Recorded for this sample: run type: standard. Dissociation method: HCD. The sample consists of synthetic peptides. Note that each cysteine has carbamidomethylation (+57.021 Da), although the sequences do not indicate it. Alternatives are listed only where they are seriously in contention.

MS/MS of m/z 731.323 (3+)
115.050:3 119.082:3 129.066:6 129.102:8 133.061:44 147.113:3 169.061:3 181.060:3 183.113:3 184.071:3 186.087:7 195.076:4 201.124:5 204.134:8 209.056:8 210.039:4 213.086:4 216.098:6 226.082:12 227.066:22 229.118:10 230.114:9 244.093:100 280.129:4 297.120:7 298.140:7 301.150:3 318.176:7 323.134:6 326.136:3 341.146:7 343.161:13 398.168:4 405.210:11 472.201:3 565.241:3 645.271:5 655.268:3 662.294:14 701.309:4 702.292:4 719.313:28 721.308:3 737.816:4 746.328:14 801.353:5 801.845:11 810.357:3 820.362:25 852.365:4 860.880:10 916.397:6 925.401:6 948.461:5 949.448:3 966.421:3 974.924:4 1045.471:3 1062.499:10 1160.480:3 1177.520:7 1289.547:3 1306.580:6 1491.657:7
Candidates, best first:
- DQVETQGQEDNKTGPCSNGK 0.99
Chemical formula: C85H138N28O38S
Intensity explained: 76%
Precursor neutral mass: 2190.947 Da
Marked peaks:
ion	m/z
y1	147.113
y2	204.134
y3	318.176
y4	405.210
y5	565.241
y6	662.294
y7	719.313
y8	820.362
y9	948.461
y10	1062.499
y11	1177.520
y12	1306.580
y14	1491.657
y14 2+	746.328
y15 2+	810.357
y16 2+	860.880
y17 2+	925.401
b2	244.093
b3	343.161
b4	472.201
b6	701.309
y1-H2O	129.102
y3-NH3	301.150
y6-NH3	645.271
y6-NH3 2+	323.134
y7-NH3	702.292
y10-NH3	1045.471
y12-NH3	1289.547
y14-NH3 2+	737.816
y15-H2O 2+	801.353
y15-NH3 2+	801.845
y16-NH3 2+	852.365
y17-H2O 2+	916.397
y18-NH3 2+	966.421
b2-H2O	226.082
b2-NH3	227.066
b3-NH3	326.136
a2	216.098
int QG	186.087
int VE-CO	201.124
int VE	229.118
int TQ	230.114